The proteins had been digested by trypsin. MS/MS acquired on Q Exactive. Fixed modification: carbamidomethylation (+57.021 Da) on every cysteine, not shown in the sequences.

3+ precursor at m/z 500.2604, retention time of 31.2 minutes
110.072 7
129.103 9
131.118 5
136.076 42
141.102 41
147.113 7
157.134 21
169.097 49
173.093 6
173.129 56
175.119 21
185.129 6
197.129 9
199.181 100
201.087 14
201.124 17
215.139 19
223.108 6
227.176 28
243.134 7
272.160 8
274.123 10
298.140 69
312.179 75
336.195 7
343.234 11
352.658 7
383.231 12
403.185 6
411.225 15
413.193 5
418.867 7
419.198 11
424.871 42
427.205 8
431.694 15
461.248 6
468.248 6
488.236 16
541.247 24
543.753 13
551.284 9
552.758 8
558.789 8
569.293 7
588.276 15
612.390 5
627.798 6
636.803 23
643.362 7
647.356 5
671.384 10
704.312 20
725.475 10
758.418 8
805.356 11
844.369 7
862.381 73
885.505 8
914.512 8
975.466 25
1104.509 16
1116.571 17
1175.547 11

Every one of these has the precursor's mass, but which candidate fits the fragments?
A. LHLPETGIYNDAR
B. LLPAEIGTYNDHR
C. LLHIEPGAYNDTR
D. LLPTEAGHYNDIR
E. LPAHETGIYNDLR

Answer: B

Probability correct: 99%
Fragment ions:
- a2, 199.18
- y2, 312.18
- y7, 862.38
- internal-PAE, 298.14
- internal-PA, 169.10
- Y immonium, 136.08
- y11(3+), 424.87
- internal-PA-28, 141.10
- b2, 227.18
- y8, 975.47
- y4, 541.25
- y11(2+), 636.80
- y1, 175.12
- y5, 704.31
- internal-EI-28, 215.14
- y9, 1104.51
- y8(2+), 488.24
- y10(2+), 588.28
- y7(2+), 431.69
- internal-LPAE, 411.23
- internal-AE, 201.09
- y9-18(2+), 543.75
- y6, 805.36
- y10, 1175.55
- y9(2+), 552.76
- y3, 427.21
- internal-IGT, 272.16
- y5(2+), 352.66
- H immonium, 110.07
- y7-18, 844.37
- internal-PAEIGT, 569.29
- internal-EI, 243.13
- y6(2+), 403.19
- y11-18(2+), 627.80
- internal-AE-28, 173.09
- internal-PAEIG, 468.25